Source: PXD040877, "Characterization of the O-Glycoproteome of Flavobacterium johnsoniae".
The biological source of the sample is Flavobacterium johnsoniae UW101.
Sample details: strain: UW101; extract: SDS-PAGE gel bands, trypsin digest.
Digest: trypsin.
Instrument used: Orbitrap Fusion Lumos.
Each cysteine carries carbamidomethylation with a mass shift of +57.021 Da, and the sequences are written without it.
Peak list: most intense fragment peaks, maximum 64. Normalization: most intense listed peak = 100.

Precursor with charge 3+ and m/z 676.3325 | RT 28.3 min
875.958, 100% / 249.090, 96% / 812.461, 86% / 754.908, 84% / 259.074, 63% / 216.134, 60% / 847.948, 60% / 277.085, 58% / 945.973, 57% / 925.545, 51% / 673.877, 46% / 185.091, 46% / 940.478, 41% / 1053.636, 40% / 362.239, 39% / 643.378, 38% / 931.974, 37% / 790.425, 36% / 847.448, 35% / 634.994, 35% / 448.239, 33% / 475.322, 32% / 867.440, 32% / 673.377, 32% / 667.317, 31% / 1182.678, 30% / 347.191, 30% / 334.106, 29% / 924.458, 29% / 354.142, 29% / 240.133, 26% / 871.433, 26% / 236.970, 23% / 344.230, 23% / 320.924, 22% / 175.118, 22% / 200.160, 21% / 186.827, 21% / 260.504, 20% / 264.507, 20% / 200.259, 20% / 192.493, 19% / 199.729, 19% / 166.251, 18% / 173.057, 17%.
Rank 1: M(ox)EGNAYYEKIHAELSKK
Estimated confidence: 99%
Modified residues: oxidation on M1
Formula: C89H139N23O29S
Theoretical neutral mass: 2025.9830 Da
Backbone bonds with an ion: 12 of 16
Protein: Cytochrome c, class I (Fjoh_1634, A5FJF1)
Protein positions: 407-423
Measured neutral mass: 2025.976 Da
Order not fixed by the main ion series: H11-E13, S15-K17
Fragment ions: internal SK 216.134, a2 249.090, b2-H2O 259.074, b2 277.085, b3 334.106, y3-H2O 344.230, y3 362.239, y4 475.322, y11^2 673.377, y11^2 iso1 673.877, y12^2 754.908, y13^2 790.425, y7 812.461, y14^2 847.448, y14^2 iso1 847.948, y15-NH3^2 867.440, y15^2 875.958, y8 925.545, y16-NH3^2 931.974, y16^2 940.478, y9 1053.636, y10 1182.678